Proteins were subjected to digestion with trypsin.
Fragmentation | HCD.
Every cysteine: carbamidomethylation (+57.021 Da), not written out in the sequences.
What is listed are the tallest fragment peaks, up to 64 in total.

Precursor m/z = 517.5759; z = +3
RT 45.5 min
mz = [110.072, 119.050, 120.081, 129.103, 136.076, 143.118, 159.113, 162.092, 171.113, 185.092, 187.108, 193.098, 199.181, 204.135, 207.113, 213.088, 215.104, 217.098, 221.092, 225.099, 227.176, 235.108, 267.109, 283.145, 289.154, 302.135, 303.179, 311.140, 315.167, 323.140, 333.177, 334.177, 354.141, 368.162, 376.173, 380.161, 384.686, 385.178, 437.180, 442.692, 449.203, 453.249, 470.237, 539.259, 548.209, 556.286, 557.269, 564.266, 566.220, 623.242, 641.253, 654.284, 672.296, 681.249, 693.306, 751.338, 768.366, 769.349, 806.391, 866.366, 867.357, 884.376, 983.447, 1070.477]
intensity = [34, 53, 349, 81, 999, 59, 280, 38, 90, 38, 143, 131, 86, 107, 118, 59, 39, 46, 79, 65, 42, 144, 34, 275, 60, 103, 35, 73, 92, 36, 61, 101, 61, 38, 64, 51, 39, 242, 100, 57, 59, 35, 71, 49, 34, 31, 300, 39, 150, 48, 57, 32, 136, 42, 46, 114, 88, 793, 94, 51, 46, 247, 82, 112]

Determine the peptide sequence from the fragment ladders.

The precursor ion at m/z 517.5759 carries charge 3+, so its neutral mass is 1549.706 Da.

The y series is read from the C-terminus and starts from water plus a proton (19.018):
y2 204.135: +185.117 = possibly G + K
y3 333.177: +129.042 = tentatively E
y4 470.237: +137.060 = H
y5 557.269: +87.032 = S
y6 672.296: +115.027 = D
y7 769.349: +97.053 = P
y8 884.376: +115.027 = D
y9 983.447: +99.071 = V
y10 1070.477: +87.030 = S
Remaining mass between the last y ion and MH+: 480.24 = an open gap

b series, read from the N-terminus, starting from a proton (1.007):
b2 171.113: +170.106 = possibly A + V, or G + L/I
b3 334.177: +163.064 = Y

b 334.177 plus y 1070.477 differs from the neutral mass plus two protons by 147.07 = F

What the steps support is {170.106}YFSVDPDSH{129.042}{185.117}; they leave the rest open.

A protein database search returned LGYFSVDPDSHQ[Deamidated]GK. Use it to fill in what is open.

170.106: LG, 170.106 by calculation
129.042: Q[Deamidated], 129.043 by calculation
185.117: GK, 185.116 by calculation
The whole peptide comes to 1549.705 Da, against 1549.706 measured.

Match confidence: secure
Fragment annotation:
204.135  y2
333.177  y3
470.237  y4
557.269  y5
672.296  y6
769.349  y7
385.178  y7 2+
884.376  y8
442.692  y8 2+
983.447  y9
1070.477  y10
171.113  b2
334.177  b3
129.103  y1-H2O
187.108  y2-NH3
315.167  y3-H2O
539.259  y5-H2O
654.284  y6-H2O
751.338  y7-H2O
376.173  y7-H2O 2+
866.366  y8-H2O
867.357  y8-NH3
143.118  a2
185.092  internal DP-CO
193.098  internal GY-CO
207.113  internal FS-CO
213.088  internal DP
215.104  internal VD
217.098  internal FS-H2O
221.092  internal GY
225.099  internal SH
235.108  internal FS
267.109  internal HQ[Deamidated]
283.145  internal YF-CO
302.135  internal SVD
311.140  internal YF
354.141  internal SHQ[Deamidated]
368.162  internal GYF
437.180  internal PDSH
449.203  internal FSVD
566.220  internal PDSHQ[Deamidated]
623.242  internal PDSHQ[Deamidated]G
110.072  imm(H)
120.081  imm(F)
136.076  imm(Y)